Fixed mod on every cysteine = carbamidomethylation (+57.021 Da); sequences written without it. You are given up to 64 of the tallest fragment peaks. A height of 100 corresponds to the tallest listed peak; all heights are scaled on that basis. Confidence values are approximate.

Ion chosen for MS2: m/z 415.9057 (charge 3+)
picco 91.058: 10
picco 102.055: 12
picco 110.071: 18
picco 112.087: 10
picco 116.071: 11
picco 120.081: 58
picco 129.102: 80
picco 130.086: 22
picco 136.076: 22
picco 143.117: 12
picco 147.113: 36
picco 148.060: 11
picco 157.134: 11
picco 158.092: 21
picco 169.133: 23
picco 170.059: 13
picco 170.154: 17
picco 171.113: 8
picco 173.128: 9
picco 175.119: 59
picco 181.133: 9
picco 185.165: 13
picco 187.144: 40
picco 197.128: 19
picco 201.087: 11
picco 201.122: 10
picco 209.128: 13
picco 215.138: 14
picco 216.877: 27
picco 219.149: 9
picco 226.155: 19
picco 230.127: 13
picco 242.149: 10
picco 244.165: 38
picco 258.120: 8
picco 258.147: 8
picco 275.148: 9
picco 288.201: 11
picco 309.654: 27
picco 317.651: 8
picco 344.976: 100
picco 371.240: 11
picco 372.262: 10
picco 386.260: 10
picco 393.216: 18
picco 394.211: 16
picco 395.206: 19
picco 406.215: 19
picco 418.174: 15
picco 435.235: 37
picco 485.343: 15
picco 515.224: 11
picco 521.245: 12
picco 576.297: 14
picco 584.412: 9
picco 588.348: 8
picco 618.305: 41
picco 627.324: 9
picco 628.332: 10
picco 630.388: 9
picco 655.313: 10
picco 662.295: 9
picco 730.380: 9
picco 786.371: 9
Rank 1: KECPFVIKPK
Posterior probability: 0.99
Formula: C58H96N14O14S
Bonds covered: 8 of 9
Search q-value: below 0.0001
Protein: E3 ubiquitin-protein ligase HUWE1 (Huwe1, Q7TMY8)
Measured neutral mass: 1244.695 Da
Residues whose order the peaks leave open: K1-E2
Peak identities: 147.113 y1 | 244.165 y2 | 372.262 y3 | 485.343 y4 | 584.412 y5 | 258.147 b2 | 418.174 b3 | 515.224 b4 | 258.120 b4 2+ | 662.295 b5 | 129.102 y1-H2O | 130.086 y1-NH3 | 226.155 y2-H2O | 102.055 imm. E | 120.081 imm. F

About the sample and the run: Origin (species): Mus musculus. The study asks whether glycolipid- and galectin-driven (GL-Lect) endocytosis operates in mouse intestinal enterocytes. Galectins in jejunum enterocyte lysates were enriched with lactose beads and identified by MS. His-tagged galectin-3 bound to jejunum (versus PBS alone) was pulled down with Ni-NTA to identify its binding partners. Sample details: strain: C57BL/6; material: jejunum enterocytes. Digestion enzyme: trypsin. Fragmentation | HCD.